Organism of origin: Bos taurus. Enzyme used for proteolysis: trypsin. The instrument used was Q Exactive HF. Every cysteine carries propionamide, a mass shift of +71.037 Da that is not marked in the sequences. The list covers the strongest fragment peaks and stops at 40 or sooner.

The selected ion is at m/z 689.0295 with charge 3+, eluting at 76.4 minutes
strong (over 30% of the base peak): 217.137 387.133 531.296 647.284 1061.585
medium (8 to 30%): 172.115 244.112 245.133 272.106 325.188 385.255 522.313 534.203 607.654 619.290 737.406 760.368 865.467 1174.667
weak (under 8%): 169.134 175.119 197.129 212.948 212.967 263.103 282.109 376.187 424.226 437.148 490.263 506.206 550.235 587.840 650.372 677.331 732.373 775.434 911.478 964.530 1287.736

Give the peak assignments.
y1+ = 175.119 | y3+ = 385.255 | y4+ = 522.313 | y5+ = 650.372 | y6+ = 737.406 | y7+ = 865.467 | y8+ = 964.530 | y9+ = 1061.585 | y9++ = 531.296 | y10+ = 1174.667 | y10++ = 587.840 | y11+ = 1287.736 | y13++ = 775.434 | y15+++ = 607.654 | b2+ = 245.133 | y7-H2O++ = 424.226 | a2+ = 217.137 | internal PV-CO = 169.134 | internal PV = 197.129 | internal PC-CO = 244.112 | internal DF = 263.103 | internal PC = 272.106 | internal PVQ = 325.188 | internal DFL = 376.187 | internal PCD = 387.133 | internal CDF = 437.148 | internal PCDF = 534.203 | internal CDFL = 550.235 | internal PCDFL = 647.284 | internal PCDFLI = 760.368

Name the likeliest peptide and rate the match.
MIPCDFLIPVQSQHPIR [99%]